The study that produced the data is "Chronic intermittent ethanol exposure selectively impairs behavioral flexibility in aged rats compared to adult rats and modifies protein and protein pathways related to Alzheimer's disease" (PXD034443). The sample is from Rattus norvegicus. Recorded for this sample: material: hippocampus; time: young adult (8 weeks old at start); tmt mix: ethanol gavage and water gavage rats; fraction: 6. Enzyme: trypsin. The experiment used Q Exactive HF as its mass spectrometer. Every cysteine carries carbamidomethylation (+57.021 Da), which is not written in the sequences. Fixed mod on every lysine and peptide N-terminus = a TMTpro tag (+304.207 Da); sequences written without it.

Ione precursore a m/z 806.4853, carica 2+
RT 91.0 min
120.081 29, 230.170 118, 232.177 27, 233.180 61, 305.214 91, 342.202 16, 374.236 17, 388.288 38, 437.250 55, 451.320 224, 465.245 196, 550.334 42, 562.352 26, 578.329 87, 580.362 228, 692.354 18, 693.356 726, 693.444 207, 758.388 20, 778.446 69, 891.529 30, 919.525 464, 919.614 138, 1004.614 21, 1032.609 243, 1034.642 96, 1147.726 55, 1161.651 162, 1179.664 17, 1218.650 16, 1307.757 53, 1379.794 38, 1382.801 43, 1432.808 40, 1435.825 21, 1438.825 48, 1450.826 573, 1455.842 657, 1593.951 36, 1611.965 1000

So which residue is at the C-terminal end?
Lysine, symbol K.

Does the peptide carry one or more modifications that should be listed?
Modifications to report: none.

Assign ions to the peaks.
305.214 -> intact tag | 342.202 -> internal-IDI | 437.250 -> a1 | 451.320 -> y1 | 465.245 -> b1 | 550.334 -> a2 | 562.352 -> y2-H2O | 578.329 -> b2 | 580.362 -> y2 | 693.356 -> b3 | 693.444 -> y3 | 891.529 -> a5 | 919.525 -> b5 | 919.614 -> y5 | 1004.614 -> a6 | 1032.609 -> b6 | 1034.642 -> y6 | 1147.726 -> y7 | 1161.651 -> b7 | 1611.965 -> prec

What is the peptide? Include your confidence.
  CIDILIEK: firm

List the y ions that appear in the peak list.
y1, y2, y3, y5, y6 and y7.